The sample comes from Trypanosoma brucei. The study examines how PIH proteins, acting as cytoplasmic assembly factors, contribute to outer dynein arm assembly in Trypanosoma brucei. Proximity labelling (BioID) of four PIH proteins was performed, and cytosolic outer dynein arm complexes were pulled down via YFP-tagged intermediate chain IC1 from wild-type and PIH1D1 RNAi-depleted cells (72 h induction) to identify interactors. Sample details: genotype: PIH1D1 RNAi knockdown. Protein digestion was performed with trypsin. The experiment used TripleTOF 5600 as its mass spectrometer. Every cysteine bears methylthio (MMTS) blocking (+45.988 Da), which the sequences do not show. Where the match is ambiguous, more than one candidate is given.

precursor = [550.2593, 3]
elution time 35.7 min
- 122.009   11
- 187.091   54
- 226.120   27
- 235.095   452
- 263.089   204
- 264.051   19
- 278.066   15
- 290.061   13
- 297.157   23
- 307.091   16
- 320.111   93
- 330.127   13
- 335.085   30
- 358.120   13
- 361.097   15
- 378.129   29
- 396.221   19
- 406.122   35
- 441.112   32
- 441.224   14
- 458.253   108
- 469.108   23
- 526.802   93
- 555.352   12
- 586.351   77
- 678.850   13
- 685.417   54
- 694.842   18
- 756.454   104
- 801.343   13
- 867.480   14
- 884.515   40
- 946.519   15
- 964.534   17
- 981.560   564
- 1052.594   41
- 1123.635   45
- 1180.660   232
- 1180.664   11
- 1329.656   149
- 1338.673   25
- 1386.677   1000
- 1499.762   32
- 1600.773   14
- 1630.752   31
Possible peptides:
- CLGCGAAPQAVKPWR (0.99)
Mods: only the fixed ones
Molecular formula: C70H113N21O17S4
Theoretical neutral mass: 1647.7506 Da
Precursor mass error: +3.3 ppm
Explained intensity: 91%
Backbone bonds with an ion: 12 of 14
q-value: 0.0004
Source protein: RanBP2-type domain-containing protein (Tb10.70.1120, Q38B22)
Species: Trypanosoma brucei
Fragment ions:
a(1) 122.009
internal-PQ 226.120
a(2) 235.095
b(2) 263.089
internal-GCG 264.051
internal-CGA 278.066
internal-APQ 297.157
b(3) 320.111
internal-GCGA 335.085
internal-PQAV 396.221
a(4) 441.112
y(3)-17 441.224
y(3) 458.253
b(4) 469.108
y(9)^2 526.802
y(4) 586.351
y(5) 685.417
y(6) 756.454
y(7)-17 867.480
y(7) 884.515
y(8)-17 964.534
y(8) 981.560
y(9) 1052.594
y(10) 1123.635
y(11) 1180.660
y(12) 1329.656
y(13) 1386.677
y(14) 1499.762